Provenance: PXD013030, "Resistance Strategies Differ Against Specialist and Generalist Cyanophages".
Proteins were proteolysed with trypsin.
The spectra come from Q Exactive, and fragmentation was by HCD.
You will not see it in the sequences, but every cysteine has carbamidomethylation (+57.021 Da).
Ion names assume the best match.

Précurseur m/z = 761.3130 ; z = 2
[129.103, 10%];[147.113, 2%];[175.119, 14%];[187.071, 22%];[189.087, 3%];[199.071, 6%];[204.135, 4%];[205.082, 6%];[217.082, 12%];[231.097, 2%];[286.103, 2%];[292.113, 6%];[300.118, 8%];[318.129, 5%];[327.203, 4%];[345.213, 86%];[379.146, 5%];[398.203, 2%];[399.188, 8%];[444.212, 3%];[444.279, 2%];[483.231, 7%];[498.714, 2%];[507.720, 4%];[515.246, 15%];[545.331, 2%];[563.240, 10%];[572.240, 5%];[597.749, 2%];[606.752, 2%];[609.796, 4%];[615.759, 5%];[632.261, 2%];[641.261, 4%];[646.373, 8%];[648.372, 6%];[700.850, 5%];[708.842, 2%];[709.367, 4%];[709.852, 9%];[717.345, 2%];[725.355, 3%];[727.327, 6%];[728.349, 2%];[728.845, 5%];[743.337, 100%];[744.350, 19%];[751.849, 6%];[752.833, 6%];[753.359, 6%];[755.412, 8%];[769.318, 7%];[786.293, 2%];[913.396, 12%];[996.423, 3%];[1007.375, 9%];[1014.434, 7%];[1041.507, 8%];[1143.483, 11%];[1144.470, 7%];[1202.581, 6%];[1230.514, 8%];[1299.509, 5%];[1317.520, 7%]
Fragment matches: y2 205.08; y3 292.11; y4 379.15; y10 1007.38; b4 444.21; b5 515.25; b7 727.33; b9 913.40; b10 1014.43; b10^2 507.72; b11 1143.48; b11^2 572.24; b12 1230.51; b12^2 615.76; b13 1317.52; y2-H2O 187.07; b10-H2O 996.42; b10-H2O^2 498.71; b11-H2O^2 563.24; b12-H2O^2 606.75; b13-H2O 1299.51; internal TES-H2O 300.12; internal TES 318.13
Leading candidate: KAEDAPDGETESSEG
Confidence: 0.99
Not ruled out: none
Calculated monoisotopic mass: 1520.6114 Da
Share of listed intensity explained: 29%
Bond coverage: 8 of 14
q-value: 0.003